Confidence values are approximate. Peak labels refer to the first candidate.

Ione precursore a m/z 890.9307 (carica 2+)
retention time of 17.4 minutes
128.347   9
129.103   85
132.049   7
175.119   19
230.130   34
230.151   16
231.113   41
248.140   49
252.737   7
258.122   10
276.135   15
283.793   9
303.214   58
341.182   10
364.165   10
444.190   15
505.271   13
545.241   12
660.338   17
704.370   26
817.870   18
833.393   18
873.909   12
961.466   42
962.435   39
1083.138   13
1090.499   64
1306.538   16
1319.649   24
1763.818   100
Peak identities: 129.103 y1-H2O; 230.151 internal TK; 248.140 a2; 258.122 b2-H2O; 276.135 b2; 303.214 y2; 444.190 b4-H2O; 505.271 y4; 545.241 b5-H2O; 660.338 y11²⁺; 704.370 y6; 817.870 b14²⁺; 961.466 y8; 1090.499 y9; 1319.649 y11
Call: QFADTKEQEAQSDRK - confident
Chemical formula: C73H117N23O29
Theoretical neutral mass: 1779.8388 Da
Mass error: +4.5 ppm
Share of listed intensity explained: 57%
Bond coverage: 8 of 14
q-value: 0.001
Protein match: P83100 family protein (HMPREF9195_00864, A0AA87NV34)
Location: 391-405
Measured neutral mass: 1779.847 Da
Residues the ladder does not order: Q1-F2, A3-D4, T5-K6, Q8-E9, A10-Q11, S12-D13

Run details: Conditions of this sample: organism: Treponema sp. T19; material: cell pellet. Digest: trypsin. The measurements were made on Q Exactive.